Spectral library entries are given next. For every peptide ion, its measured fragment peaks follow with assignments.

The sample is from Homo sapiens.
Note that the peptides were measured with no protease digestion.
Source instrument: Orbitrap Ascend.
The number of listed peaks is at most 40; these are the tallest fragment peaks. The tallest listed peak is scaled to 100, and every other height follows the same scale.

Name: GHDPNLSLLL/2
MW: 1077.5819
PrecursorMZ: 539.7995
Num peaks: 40
120.0808 11
132.1021 5 y1
133.0865 3
136.0760 4
166.0863 4
184.0733 4
199.1809 5
201.1237 5 internal-LS
202.0821 4
227.1763 4 y2-H2O
245.1862 24 y2
310.1157 3 b3
329.6510 3
343.6475 4
352.1634 11 b7-H2O++
352.6542 4 b7-NH3++
408.7065 5 b8-H2O++
417.7090 3 b8++
426.1988 5
442.7331 3
477.7462 3
525.3491 3
590.2326 6
606.2991 3 a6
623.3176 3
634.2948 9 b6
703.3170 38 b7-H2O
721.3285 38 b7
747.3740 3
771.3769 4
788.4050 6
806.4182 15 a8
816.4016 37 b8-H2O
817.3901 5 b8-NH3
834.3332 5
834.4120 100 b8
835.3254 6
942.4958 3
947.4976 18 b9
1077.6864 23
Estimated probability: 0.99

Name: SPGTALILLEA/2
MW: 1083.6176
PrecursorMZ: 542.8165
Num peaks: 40
155.0817 5 internal-PG
187.1079 9
199.1806 7 internal-LI-CO
201.0871 83 y2-H2O
215.1391 10 internal-LE-CO
219.0977 7 y2
227.1754 7 internal-LI
238.1185 4
243.1339 22 internal-LE
327.1662 7 internal-PGTA
332.1822 5 y3
379.1611 4
396.1884 4 b5-H2O
412.2560 3
414.1989 4 b5
440.2505 15 internal-PGTAL
482.2613 4
492.2459 5
499.2877 4 a6
509.2713 13 b6-H2O
525.3409 4
527.2828 21 b6
535.3232 4
553.3341 15 internal-PGTALI
595.3439 7
605.3293 6
612.3702 8 a7
622.3556 20 b7-H2O
640.3665 72 b7
666.4187 11
708.4278 6
725.4562 8 a8
735.4401 31 b8-H2O
753.4509 100 b8
779.5080 5
821.5137 4
848.5246 16 b9-H2O
866.5358 28 b9
882.4941 3
897.5071 4
Estimated probability: 0.99